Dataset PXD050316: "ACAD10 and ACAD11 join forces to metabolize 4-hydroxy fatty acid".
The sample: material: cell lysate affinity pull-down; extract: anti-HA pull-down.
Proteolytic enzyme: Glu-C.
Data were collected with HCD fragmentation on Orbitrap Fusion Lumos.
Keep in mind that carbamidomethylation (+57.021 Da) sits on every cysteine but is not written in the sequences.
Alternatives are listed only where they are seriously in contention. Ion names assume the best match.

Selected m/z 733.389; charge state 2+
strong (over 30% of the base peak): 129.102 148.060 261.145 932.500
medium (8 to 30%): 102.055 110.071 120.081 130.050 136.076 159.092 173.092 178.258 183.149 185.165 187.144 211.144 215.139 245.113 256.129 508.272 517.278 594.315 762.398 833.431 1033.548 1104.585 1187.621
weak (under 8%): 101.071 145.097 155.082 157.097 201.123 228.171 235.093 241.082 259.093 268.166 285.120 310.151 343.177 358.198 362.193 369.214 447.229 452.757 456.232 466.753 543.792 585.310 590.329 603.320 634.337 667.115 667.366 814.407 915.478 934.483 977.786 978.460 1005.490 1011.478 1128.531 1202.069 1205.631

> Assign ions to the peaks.
101.071 imm Q | 102.055 imm E | 129.102 a2 | 130.050 y1-H2O | 136.076 imm Y | 145.097 TA-CO internal | 148.060 y1 | 155.082 TA-H2O internal | 157.097 b2 | 159.092 imm W | 173.092 TA internal | 187.144 TL-CO internal | 201.123 VT internal | 215.139 TL internal | 261.145 y2 | 343.177 b3 | 362.193 y3 | 466.753 b8²⁺ | 508.272 b9-H2O²⁺ | 517.278 b9²⁺ | 543.792 b10-H2O²⁺ | 594.315 b11-H2O²⁺ | 603.320 b11²⁺ | 634.337 b5 | 762.398 b6 | 833.431 b7 | 915.478 b8-NH3 | 932.500 b8 | 1033.548 b9 | 1104.585 b10 | 1187.621 b11-H2O | 1205.631 b11

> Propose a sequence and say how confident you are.
1) VGWKYQAVTATLE: 99%

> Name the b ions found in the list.
b2, b3, b5, b6, b7, b8, b9, b10 and b11.